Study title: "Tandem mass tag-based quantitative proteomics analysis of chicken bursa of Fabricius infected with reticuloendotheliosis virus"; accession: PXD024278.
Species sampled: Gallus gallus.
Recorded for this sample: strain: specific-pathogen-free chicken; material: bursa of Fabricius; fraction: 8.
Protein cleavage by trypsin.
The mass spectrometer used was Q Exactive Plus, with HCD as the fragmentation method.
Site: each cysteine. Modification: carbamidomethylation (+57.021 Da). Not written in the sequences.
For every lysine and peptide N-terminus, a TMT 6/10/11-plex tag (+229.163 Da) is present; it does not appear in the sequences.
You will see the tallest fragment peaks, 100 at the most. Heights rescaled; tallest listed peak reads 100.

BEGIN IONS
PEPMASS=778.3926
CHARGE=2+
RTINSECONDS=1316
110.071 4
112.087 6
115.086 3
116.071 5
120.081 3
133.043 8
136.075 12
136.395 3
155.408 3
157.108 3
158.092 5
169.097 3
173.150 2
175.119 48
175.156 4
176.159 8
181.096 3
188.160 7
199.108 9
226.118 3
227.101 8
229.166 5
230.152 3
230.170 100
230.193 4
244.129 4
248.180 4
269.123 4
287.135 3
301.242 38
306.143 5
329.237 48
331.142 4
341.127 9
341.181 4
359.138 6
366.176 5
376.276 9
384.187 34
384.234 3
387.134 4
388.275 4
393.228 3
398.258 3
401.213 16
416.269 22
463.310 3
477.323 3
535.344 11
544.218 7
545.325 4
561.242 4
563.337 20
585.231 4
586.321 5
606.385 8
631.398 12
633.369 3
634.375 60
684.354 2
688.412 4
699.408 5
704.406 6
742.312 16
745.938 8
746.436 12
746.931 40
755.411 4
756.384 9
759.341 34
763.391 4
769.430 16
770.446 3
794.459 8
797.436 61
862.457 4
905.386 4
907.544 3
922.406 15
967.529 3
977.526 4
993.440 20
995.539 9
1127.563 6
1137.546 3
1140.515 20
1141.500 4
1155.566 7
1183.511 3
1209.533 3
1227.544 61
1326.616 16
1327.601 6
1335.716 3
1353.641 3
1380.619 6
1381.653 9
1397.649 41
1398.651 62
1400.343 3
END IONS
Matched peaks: tag ion 230.170; b5 797.436; y10 1227.544; b4 634.375; y1 175.119; b1 329.237; a1 301.242; y3-NH3 384.187; y6 759.341; b2 416.269; y8 993.440; b3 563.337; y9 1140.515; y3 401.213; y6-NH3 742.312; y7 922.406; imm Y 136.075; a3 535.344; b7 995.539; PTC-H2O internal 341.127; b10 1381.653; PT internal 199.108; imm C(cam) 133.043; PE internal 227.101; b8 1155.566; y4-NH3 544.218; PTC internal 359.138; imm R-NH3 112.087; y1-NH3 158.092; SFA internal 306.143; b3-H2O 545.325; y7-NH3 905.386; a2 388.275; y4 561.242; CPE internal 387.134; PTCPE internal 585.231; b7-H2O 977.526; y2-NH3 287.135; PT-H2O internal 181.096; imm F 120.081; b2-H2O 398.258; b8-H2O 1137.546; y10-H2O 1209.533; y1-H2O 157.108
Peptide call: VSFAYPTCPER (0.99)
PTMs: only the fixed ones
Calculated mass: 1554.7704 Da
Precursor mass error: +0.2 ppm